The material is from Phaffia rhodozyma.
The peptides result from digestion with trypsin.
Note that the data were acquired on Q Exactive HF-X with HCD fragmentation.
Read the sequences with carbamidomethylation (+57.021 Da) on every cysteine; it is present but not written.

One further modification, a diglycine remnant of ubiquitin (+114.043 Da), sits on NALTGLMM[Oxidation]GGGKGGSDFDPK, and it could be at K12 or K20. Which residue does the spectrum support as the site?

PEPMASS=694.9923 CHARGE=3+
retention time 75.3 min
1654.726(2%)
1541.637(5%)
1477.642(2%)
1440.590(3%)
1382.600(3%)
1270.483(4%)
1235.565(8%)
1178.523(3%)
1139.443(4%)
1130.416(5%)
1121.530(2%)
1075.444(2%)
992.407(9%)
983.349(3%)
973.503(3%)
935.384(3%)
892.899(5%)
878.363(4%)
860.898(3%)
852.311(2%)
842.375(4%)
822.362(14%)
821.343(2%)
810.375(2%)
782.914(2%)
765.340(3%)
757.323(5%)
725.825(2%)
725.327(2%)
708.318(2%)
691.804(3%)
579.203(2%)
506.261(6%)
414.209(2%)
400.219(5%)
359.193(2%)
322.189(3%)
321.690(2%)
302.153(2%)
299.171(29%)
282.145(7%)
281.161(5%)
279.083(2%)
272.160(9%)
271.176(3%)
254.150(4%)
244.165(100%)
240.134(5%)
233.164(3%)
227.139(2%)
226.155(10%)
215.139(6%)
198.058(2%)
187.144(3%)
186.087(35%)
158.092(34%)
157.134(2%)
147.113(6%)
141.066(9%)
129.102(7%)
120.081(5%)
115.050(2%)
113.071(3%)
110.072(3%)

On the basis of y1 at 147.113, y2 at 244.165 and y4 at 506.261, the site that fits is K12, not K20. Modification site K12, peptide NALTGLMM[Oxidation]GGGK[GG]GGSDFDPK.

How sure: almost certain
Explained peaks: 115.050 = internal-GG, 120.081 = immonium F, 129.102 = y1-18, 147.113 = y1, 158.092 = a2, 186.087 = b2, 187.144 = internal-LT-28, 215.139 = internal-LT, 226.155 = y2-18, 227.139 = y2-17, 244.165 = y2, 254.150 = internal-LTG-18, 271.176 = a3, 272.160 = internal-LTG, 279.083 = internal-MM[Oxidation], 281.161 = b3-18, 282.145 = b3-17, 299.171 = b3, 302.153 = internal-GLM, 359.193 = y3, 400.219 = b4, 414.209 = internal-GGGK[GG], 506.261 = y4, 691.804 = y13^2+, 708.318 = y6, 725.327 = y14-64^2+, 725.825 = y14-64^2+ isotope, 757.323 = y14^2+, 765.340 = y7, 810.375 = y16-64^2+, 822.362 = y8, 842.375 = y16^2+, 860.898 = y17-64^2+, 892.899 = y17^2+, 1121.530 = y10, 1235.565 = y12, 1382.600 = y13